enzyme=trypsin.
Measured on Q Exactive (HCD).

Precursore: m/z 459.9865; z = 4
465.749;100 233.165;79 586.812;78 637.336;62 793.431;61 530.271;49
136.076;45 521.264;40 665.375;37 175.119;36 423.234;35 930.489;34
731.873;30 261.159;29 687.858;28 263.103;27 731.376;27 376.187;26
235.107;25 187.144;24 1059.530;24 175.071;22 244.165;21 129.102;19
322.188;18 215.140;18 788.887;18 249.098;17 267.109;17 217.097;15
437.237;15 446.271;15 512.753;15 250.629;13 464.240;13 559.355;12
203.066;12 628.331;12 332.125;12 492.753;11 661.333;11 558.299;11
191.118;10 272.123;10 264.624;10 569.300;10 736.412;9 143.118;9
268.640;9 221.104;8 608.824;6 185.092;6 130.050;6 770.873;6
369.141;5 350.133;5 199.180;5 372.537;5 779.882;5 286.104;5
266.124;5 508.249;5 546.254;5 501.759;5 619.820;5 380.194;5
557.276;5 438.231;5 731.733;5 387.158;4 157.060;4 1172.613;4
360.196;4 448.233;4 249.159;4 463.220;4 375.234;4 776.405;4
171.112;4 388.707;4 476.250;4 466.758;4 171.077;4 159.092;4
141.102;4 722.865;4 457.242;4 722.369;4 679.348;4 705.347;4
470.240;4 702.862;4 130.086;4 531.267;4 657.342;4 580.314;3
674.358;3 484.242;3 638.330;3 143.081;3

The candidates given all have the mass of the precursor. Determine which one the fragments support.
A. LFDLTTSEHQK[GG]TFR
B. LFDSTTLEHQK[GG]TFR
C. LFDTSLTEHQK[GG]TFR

Option B.

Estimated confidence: 99%
Marked peaks: y6++ (465.749), a2 (233.165), y8++ (586.812), y9++ (637.336), y5 (793.431), y7++ (530.271), y7-H2O++ (521.264), y4 (665.375), y1 (175.119), y3 (423.234), y6 (930.489), y11++ 13C (731.873), b2 (261.159), y10++ (687.858), internal FD (263.103), y11++ (731.376), b3 (376.187), internal FD-CO (235.107), internal TL-CO (187.144), y7 (1059.530), internal DS-CO (175.071), y2 (322.188), internal TL (215.140), y12++ (788.887), internal EH-H2O (249.098), internal EH (267.109), internal DS (203.066), y9-H2O++ (628.331), internal FDS-H2O (332.125), internal FDS (350.133), y12-H2O++ (779.882), internal HQ (266.124), internal LEHQ (508.249), b5-H2O (546.254), internal LEH (380.194), y8 (1172.613), b4 (463.220), y5-NH3 (776.405), y5-NH3++ (388.707), y11-NH3++ (722.865), y11-H2O++ (722.369), y10-NH3++ (679.348)